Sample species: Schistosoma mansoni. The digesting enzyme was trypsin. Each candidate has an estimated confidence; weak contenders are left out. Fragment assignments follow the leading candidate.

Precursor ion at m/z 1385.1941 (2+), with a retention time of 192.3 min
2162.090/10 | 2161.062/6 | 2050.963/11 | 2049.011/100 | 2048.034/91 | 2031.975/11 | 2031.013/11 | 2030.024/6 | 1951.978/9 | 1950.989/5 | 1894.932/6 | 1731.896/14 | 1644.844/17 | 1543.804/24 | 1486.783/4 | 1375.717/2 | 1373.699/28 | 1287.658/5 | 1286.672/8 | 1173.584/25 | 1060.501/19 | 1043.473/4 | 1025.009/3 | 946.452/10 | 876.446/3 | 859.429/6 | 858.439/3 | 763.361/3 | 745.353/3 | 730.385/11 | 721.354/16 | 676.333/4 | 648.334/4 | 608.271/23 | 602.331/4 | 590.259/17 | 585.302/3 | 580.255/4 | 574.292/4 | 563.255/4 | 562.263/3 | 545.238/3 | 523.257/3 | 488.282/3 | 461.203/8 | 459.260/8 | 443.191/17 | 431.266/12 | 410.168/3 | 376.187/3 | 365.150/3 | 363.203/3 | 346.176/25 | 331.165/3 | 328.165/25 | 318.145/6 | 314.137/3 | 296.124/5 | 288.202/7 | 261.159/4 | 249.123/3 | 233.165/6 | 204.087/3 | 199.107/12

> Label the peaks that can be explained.
y(2) (288.202), y(4) (488.282), y(5) (602.331), y(6) (730.385), y(7) (859.429), y(8) (946.452), y(9) (1060.501), y(10) (1173.584), y(11) (1286.672), y(12) (1373.699), y(13) (1486.783), y(14) (1543.804), y(15) (1644.844), y(16) (1731.896), y(17) (1894.932), y(18) (1951.978), y(19) (2049.011), y(19)(2+) (1025.009), y(20) (2162.090), b(4) (461.203), b(5) (608.271), b(6) (721.354), y(5)-NH3 (585.302), y(9)-NH3 (1043.473), y(19)-H2O (2031.013), y(19)-NH3 (2031.975), b(4)-H2O (443.191), b(5)-H2O (590.259), internal PT (199.107), internal FI-CO (233.165), internal TF (249.123), internal FI (261.159), internal DPT-H2O (296.124), internal DPT (314.137), internal PGY (318.145), internal PTF-H2O (328.165), internal PTF (346.176), internal PTFI (459.260)

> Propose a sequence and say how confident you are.
FDPTFIPGYSTGLSIINSEQNAELR [99%]